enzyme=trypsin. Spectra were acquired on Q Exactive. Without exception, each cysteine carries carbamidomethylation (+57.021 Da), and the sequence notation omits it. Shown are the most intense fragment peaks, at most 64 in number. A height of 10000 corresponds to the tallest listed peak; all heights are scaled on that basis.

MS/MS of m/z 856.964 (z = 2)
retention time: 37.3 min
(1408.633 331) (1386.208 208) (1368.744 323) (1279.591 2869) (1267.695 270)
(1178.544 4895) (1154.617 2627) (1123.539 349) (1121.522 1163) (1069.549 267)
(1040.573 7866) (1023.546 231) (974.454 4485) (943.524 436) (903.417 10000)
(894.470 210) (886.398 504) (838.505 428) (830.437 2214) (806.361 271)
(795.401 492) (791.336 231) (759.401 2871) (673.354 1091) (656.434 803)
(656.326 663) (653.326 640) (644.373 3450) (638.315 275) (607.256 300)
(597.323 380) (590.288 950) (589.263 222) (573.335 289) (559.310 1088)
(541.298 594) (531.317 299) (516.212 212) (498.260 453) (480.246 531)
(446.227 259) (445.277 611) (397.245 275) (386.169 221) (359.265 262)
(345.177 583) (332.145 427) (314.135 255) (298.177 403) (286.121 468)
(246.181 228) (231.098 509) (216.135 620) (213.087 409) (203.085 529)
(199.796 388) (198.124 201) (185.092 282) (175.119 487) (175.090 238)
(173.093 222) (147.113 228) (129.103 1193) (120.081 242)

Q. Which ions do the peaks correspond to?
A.
  147.11 y1
  246.18 y2
  445.28 y4
  573.34 y5
  644.37 y6
  759.40 y7
  830.44 y8
  943.52 y9
  1040.57 y10
  1154.62 y11
  1267.70 y12
  1368.74 y13
  216.14 b2
  345.18 b3
  446.23 b4
  559.31 b5
  673.35 b6
  1069.55 b10
  129.10 y1-H2O
  1023.55 y10-NH3
  198.12 b2-H2O
  541.30 b5-H2O
  656.33 b6-NH3
  531.32 a5
  213.09 internal ET-H2O
  231.10 internal ET
  386.17 internal AN[Deamidated]AQ

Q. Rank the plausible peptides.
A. SKETLNPLAN[Deamidated]AQAQVK
P(correct): 99%
Close rivals: none

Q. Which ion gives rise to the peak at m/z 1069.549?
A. m/z 1069.549 is due to b10, that is, the first 10 residues (SKETLNPLAN), charge 1+.

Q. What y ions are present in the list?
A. y1, y2, y4, y5, y6, y7, y8, y9, y10, y11, y12 and y13.

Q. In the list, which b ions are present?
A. b2, b3, b4, b5, b6 and b10.